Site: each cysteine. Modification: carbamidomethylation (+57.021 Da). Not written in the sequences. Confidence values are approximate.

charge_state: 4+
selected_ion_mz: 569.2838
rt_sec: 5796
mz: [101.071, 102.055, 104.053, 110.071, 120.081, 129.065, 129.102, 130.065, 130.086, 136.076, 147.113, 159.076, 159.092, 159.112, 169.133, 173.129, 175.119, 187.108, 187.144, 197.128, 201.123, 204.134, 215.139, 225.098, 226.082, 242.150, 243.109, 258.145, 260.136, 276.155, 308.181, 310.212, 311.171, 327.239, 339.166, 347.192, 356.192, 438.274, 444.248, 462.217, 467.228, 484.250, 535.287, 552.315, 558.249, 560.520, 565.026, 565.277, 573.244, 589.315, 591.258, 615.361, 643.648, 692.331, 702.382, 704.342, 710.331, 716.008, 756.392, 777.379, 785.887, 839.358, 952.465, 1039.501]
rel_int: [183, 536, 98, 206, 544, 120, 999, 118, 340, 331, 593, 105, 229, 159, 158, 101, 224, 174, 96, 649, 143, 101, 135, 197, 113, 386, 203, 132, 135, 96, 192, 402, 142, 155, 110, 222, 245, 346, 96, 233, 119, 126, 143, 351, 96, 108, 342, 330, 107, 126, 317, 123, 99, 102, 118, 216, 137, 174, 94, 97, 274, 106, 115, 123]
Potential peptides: {"KANEDELKRLDEELEDAEK": "99%"}
Calculated mass: 2273.1023 Da | Mass error: +1.7 ppm | Matched intensity: 38% | Bond coverage: 9 of 18 | Source protein: 26S proteasome non-ATPase regulatory subunit 6 (PSMD6, Q15008) | Position in protein: 75-93
Explained peaks: {"102.055": "Imm-E", "129.102": "y1-H2O", "130.086": "y1-NH3", "147.113": "y1", "258.145": "y2-H2O", "276.155": "y2", "347.192": "y3", "462.217": "y4", "558.249": "b5", "565.026": "precursor-NH3++++", "565.277": "precursor-NH3++++ isotope", "573.244": "y5-H2O", "591.258": "y5", "692.331": "y17+++", "704.342": "y6", "716.008": "y18+++", "777.379": "b13-NH3++", "785.887": "b13++"}

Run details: Biological source: Homo sapiens. Recorded for this sample: strain: primary erythroid progenitor (CFU-E) cells; material: whole cell lysate; clinical group: healthy donor; treatment: unstimulated, growth factor deprived; method: label-free LC-MS/MS, Q Exactive. The digesting enzyme was trypsin. Precursors were fragmented using HCD.